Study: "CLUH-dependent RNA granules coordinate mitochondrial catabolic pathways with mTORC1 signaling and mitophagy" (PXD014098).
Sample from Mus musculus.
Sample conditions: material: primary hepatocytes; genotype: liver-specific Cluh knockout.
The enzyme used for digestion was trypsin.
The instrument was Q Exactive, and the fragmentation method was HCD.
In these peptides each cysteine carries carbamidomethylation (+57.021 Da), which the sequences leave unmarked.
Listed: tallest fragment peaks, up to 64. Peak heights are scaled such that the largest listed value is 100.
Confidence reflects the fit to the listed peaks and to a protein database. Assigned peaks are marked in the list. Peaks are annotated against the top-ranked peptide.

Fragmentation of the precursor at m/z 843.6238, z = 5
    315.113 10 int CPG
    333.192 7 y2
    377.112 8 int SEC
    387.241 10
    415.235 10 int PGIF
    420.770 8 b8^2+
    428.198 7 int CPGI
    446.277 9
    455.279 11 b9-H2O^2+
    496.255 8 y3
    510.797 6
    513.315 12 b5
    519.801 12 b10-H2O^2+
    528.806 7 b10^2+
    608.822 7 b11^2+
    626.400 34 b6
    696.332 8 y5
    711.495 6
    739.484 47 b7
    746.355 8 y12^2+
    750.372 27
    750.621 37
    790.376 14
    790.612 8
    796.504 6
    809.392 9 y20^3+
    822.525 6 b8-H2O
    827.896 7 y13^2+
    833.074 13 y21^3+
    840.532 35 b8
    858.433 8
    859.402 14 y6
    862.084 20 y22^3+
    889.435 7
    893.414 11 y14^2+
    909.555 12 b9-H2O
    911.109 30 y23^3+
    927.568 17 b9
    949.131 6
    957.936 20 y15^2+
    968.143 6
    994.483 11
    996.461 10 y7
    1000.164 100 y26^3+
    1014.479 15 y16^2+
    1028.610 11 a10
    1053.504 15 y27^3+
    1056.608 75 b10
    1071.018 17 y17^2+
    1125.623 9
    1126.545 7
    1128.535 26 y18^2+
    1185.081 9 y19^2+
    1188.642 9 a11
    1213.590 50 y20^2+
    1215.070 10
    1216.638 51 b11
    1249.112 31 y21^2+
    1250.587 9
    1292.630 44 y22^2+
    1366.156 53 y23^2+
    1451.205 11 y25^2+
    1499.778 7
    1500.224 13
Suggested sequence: SIRGVILTSECPGIFSAGLDLLEMYGRNPAHYAEYWK, probability 99%
Formula: C191H289N49O55S2 | Theoretical neutral mass: 4213.0765 Da | Error: +1.4 ppm | Matched intensity: 81% | Cleavages seen: 25 of 36 | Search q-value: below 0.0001 | Source protein: Enoyl-CoA delta isomerase 1, mitochondrial (Eci1, P42125) | Taxon: Mus musculus | Order not fixed by the main ion series: S1-V5, G13-I14, G26-A30, A33-E34, W36-K37